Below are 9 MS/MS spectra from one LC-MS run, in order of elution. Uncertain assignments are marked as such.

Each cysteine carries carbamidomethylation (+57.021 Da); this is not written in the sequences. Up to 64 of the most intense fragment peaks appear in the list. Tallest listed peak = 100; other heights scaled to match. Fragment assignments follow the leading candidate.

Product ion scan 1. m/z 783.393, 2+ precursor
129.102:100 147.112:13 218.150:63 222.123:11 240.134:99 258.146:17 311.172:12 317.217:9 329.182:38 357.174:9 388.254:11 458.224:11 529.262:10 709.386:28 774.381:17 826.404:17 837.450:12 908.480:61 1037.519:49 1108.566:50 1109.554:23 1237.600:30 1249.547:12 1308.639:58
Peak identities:
* 147.112 = y1 +K
* 218.150 = y2 +A
* 317.217 = y3 +V
* 388.254 = y4 +A
* 709.386 = y7 +YSA
* 837.450 = y8 +Q
* 908.480 = y9 +A
* 1037.519 = y10 +Q[Deamidated]
* 1108.566 = y11 +A
* 1237.600 = y12 +E
* 1308.639 = y13 +A
* 258.146 = b2 +EK
* 329.182 = b3 +A
* 458.224 = b4 +E
* 529.262 = b5 +A
* 129.102 = y1-H2O
* 240.134 = b2-H2O
* 311.172 = b3-H2O
* 774.381 = parent-H2O^2
Assignment: EKAEAQ[Deamidated]AQYSAAVAK (almost certain)
Modifications: deamidation on Q6; Theoretical neutral mass: 1564.7733 Da; Explained intensity: 90%; Organism: Homo sapiens

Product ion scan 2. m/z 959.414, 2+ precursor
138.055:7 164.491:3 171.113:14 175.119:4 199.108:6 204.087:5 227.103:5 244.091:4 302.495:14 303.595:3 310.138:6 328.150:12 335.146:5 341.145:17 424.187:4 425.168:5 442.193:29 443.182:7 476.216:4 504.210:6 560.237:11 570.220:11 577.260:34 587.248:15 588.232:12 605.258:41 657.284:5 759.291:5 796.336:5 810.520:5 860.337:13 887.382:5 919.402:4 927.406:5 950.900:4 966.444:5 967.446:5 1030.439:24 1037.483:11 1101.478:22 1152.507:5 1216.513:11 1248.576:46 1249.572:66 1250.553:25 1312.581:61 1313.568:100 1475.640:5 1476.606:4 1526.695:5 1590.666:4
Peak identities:
* 175.119 = y1 +R
* 335.146 = y2 +C
* 759.291 = y5 +M[Oxidation]NY
* 860.337 = y6 +T
* 1030.439 = y8 +GL
* 1101.478 = y9 +A
* 1216.513 = y10 +N[Deamidated]
* 1313.568 = y11 +P
* 657.284 = y11^2
* 1476.606 = y12 +Y
* 1590.666 = y13 +N
* 199.108 = b2 +TP
* 328.150 = b3 +E
* 442.193 = b4 +N
* 605.258 = b5 +Y
* 796.336 = y6-CH4SO
* 966.444 = y8-CH4SO
* 1037.483 = y9-CH4SO
* 1152.507 = y10-CH4SO
* 310.138 = b3-H2O
* 424.187 = b4-H2O
* 425.168 = b4-NH3
* 587.248 = b5-H2O
* 588.232 = b5-NH3
* 171.113 = a2
* 577.260 = a5
* 927.406 = parent-CH4SO^2
* 950.900 = parent-NH3^2
* 227.103 = PE internal
* 244.091 = EN internal
* 341.145 = PEN internal
* 476.216 = LTM[Oxidation]N internal
* 504.210 = PENY internal
* 967.446 = y8-CH4SO isotope
Assignment: TPENYPN[Deamidated]AGLTM[Oxidation]NYCR (almost certain)
Modifications: deamidation on N7 and oxidation on M12; Theoretical neutral mass: 1916.8033 Da; Explained intensity: 61%; Organism: Homo sapiens

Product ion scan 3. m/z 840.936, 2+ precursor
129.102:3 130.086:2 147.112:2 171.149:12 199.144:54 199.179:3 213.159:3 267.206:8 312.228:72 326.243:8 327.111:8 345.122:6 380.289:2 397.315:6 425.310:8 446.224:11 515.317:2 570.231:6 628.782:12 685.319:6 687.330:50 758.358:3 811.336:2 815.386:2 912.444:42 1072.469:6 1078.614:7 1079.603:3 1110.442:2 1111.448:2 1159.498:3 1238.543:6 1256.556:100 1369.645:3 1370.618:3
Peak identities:
* 147.112 = y1 +K
* 446.224 = y4 +P[Oxidation]GE
* 687.330 = y7 +PGS
* 758.358 = y8 +A
* 815.386 = y9 +G
* 912.444 = y10 +P
* 1072.469 = y11 +C
* 1159.498 = y12 +S
* 1256.556 = y13 +P
* 628.782 = y13^2
* 1369.645 = y14 +L
* 685.319 = y14^2
* 199.144 = b2 +VV
* 312.228 = b3 +L
* 425.310 = b4 +L
* 129.102 = y1-H2O
* 130.086 = y1-NH3
* 1238.543 = y13-H2O
* 171.149 = a2
* 397.315 = a4
* 213.159 = VL internal
* 326.243 = VLL internal
* 327.111 = PSC-H2O internal
* 345.122 = PSC internal
* 570.231 = PSCPGA internal
Assignment: VVLLPSCPGAPGSP[Oxidation]GEK (more likely than not)

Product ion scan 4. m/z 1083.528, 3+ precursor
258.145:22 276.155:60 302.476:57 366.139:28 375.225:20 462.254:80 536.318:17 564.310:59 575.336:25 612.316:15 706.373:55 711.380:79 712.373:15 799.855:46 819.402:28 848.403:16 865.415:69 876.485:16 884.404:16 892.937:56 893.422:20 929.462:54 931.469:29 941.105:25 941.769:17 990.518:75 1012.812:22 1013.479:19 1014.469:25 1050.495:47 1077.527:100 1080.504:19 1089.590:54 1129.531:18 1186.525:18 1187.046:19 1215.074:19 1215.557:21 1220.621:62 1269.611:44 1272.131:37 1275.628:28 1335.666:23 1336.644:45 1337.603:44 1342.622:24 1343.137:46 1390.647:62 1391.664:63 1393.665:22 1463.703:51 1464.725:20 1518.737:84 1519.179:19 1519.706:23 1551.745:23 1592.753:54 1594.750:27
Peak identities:
* 276.155 = y2 +EK
* 375.225 = y3 +V
* 462.254 = y4 +S
* 575.336 = y5 +L
* 706.373 = y6 +M
* 876.485 = y8 +GI
* 990.518 = y9 +N
* 1089.590 = y10 +V
* 1220.621 = y11 +M
* 1335.666 = y12 +D
* 1463.703 = y13 +Q
* 1592.753 = y14 +E
* 865.415 = y15^2 +H
* 929.462 = y16^2 +K
* 1342.622 = y23^2
* 564.310 = b5
* 711.380 = b6 +F
* 931.469 = b8 +GY
* 1275.628 = b11 +TKD
* 1390.647 = b12 +D
* 1518.737 = b13 +K
* 892.937 = b15^2 +HE
* 1014.469 = b17^2 +QD
* 1129.531 = b19^2 +MV
* 1186.525 = b20^2 +N
* 1215.074 = b21^2 +G
* 1393.665 = b24^2 +IML
* 258.145 = y2-H2O
* 819.402 = b14-H2O^2
* 884.404 = b15-NH3^2
* 536.318 = a5
* 1077.527 = parent-NH3^3
Assignment: VLVDHFGYTKDDKHEQDMVNGIMLSVEK at M+1 (highly likely)
Modifications: none; Theoretical neutral mass: 3246.5689 Da; Explained intensity: 64%; Organism: Homo sapiens

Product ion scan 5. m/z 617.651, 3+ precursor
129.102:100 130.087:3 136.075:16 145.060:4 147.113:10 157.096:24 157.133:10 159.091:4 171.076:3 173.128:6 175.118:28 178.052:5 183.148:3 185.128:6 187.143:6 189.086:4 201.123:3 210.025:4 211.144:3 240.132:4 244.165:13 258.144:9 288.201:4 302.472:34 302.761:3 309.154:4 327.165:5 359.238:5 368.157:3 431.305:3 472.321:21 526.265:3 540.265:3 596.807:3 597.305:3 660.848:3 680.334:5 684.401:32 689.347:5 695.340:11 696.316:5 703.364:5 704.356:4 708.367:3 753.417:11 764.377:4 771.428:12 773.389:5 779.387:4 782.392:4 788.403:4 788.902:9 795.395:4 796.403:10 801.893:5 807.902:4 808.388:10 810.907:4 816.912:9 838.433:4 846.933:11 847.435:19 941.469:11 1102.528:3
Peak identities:
* 175.118 = y1 +R
* 288.201 = y2 +I
* 359.238 = y3 +A
* 472.321 = y4 +L
* 708.367 = y6 +PD[Cation:Al]
* 795.395 = y7 +S
* 540.265 = y9^2 +FH
* 596.807 = y10^2 +I
* 660.848 = y11^2 +Q
* 704.356 = y12^2 +S
* 157.096 = b2 +GV
* 258.144 = b3 +T
* 695.340 = y12-H2O^2
* 788.403 = y14-H2O^2
* 788.902 = y14-NH3^2
* 240.132 = b3-H2O
* 327.165 = b4-H2O
* 129.102 = a2
* 157.133 = LA-CO internal
* 171.076 = TS-H2O internal
* 173.128 = VT-CO internal
* 185.128 = LA internal
* 189.086 = TS internal
* 201.123 = VT internal
* 597.305 = y10^2 isotope
Assignment: GVTSVSQIFHSPDLAIR + an aluminium ion in place of three protons (+23.958 Da) (site open) (highly likely)
Organism: Homo sapiens

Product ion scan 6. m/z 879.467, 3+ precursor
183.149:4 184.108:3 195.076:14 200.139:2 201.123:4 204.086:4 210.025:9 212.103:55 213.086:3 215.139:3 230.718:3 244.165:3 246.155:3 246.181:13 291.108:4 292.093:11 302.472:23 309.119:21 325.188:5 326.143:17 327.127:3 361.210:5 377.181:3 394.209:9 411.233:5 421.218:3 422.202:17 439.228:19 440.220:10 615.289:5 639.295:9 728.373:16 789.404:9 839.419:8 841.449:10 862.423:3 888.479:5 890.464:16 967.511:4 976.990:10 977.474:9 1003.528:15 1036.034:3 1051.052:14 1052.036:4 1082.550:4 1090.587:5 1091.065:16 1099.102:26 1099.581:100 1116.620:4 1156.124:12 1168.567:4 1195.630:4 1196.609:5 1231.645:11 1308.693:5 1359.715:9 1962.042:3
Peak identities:
* 246.181 = y2 +VK
* 361.210 = y3 +D
* 789.404 = y7
* 890.464 = y8 +T
* 1003.528 = y9 +L
* 1116.620 = y10 +I
* 1231.645 = y11 +N[Deamidated]
* 1051.052 = y19^2
* 1099.581 = y20^2 +P
* 1156.124 = y21^2 +L
* 841.449 = y23^3 +PN
* 212.103 = b2 +NP
* 326.143 = b3 +N
* 439.228 = b4 +L
* 1090.587 = y20-H2O^2
* 1091.065 = y20-NH3^2
* 195.076 = b2-NH3
* 309.119 = b3-NH3
* 421.218 = b4-H2O
* 422.202 = b4-NH3
* 184.108 = a2
* 411.233 = a4
* 201.123 = TV internal
* 215.139 = LT internal
* 325.188 = PNL internal
* 639.295 = PPETVD internal
Assignment: NPNLPPETVDSLKN[Deamidated]ILTSNNIDVK (highly likely)
Modifications: deamidation on N14; Theoretical neutral mass: 2635.3705 Da; Explained intensity: 65%; Organism: Homo sapiens

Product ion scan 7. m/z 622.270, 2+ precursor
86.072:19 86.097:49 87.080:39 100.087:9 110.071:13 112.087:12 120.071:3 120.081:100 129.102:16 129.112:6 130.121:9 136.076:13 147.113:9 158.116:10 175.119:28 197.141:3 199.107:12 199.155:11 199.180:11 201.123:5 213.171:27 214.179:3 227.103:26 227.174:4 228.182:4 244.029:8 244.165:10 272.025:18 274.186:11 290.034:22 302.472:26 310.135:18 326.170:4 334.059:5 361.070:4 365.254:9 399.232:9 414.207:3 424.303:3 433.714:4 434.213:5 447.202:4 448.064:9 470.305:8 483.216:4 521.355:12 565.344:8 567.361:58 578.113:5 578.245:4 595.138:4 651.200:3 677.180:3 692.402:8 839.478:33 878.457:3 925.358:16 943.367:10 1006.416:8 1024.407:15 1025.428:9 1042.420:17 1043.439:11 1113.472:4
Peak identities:
* 175.119 = y1 +R
* 274.186 = y2 +V
* 470.305 = y4 +PV
* 567.361 = y5 +P
* 578.113 = b4
* 677.180 = b5 +V
* 112.087 = imm(R-NH3)
* 120.081 = imm(F)
* 129.112 = imm(R)
Assignment: DFDFVPPVVR + an iron(III) ion in place of three protons (+52.911 Da) (site open) (highly likely)
Organism: Homo sapiens

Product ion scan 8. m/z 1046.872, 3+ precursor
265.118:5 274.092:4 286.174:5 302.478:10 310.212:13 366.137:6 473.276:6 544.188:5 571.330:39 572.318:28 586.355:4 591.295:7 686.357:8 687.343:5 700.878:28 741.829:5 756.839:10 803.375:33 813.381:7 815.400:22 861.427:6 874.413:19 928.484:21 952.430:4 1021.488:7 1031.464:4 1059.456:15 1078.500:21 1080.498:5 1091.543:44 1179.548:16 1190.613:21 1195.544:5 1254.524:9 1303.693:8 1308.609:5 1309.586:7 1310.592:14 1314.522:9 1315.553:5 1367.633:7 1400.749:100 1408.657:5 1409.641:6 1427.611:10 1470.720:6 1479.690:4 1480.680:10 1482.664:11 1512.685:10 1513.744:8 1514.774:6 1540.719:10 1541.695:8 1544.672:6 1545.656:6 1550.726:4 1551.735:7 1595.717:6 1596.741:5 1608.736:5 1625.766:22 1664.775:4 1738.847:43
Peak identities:
* 571.330 = y5
* 686.357 = y6 +D
* 815.400 = y7 +Q[Deamidated]
* 928.484 = y8 +I
* 1091.543 = y9 +Y
* 1190.613 = y10 +V
* 1303.693 = y11 +L
* 1400.749 = y12 +P
* 700.878 = y12^2
* 1470.720 = y25^2
* 286.174 = b3 +VVS
* 1059.456 = b9
* 1512.685 = b13
* 756.839 = b13^2
* 1625.766 = b14 +L
* 813.381 = b14^2
* 1738.847 = b15 +I
* 1608.736 = b14-NH3
* 1031.464 = a9
* 310.212 = PLV internal
* 473.276 = PLVY internal
* 586.355 = PLVYI internal
Assignment: VVSMDENFHPLNELIPLVYIQ[Deamidated]DPKGNR (highly likely) or VVSMDENFHPLNELIPLVYIQDPKGN[Deamidated]R (less likely)
The site of the modification is ambiguous.
Modifications: deamidation on Q21; Theoretical neutral mass: 3137.5856 Da; Explained intensity: 55%; Organism: Homo sapiens

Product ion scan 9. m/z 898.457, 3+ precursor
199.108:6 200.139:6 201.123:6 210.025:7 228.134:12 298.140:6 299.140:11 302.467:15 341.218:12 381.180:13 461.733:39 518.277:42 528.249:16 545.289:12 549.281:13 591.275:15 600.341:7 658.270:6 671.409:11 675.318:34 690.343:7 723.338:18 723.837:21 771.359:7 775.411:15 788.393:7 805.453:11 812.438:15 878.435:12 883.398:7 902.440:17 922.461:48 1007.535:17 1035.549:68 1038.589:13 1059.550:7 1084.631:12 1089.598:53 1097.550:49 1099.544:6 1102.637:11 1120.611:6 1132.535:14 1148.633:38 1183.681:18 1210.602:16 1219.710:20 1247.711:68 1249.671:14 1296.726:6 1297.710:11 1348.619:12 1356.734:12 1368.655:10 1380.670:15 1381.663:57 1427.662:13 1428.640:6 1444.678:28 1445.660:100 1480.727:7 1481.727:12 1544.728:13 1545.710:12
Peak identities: nothing assigned
Assignment: no peptide assigned

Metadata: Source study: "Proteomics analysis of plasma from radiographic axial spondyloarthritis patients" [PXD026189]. Sampled organism(s): Homo sapiens. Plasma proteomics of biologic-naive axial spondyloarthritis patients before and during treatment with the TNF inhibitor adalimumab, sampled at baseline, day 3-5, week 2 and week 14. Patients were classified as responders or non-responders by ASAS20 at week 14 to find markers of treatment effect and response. Recorded for this sample: material: depleted plasma; treatment: adalimumab; clinical group: axial spondyloarthritis, responder. Protein cleavage by trypsin. Instrument of acquisition: Q Exactive HF.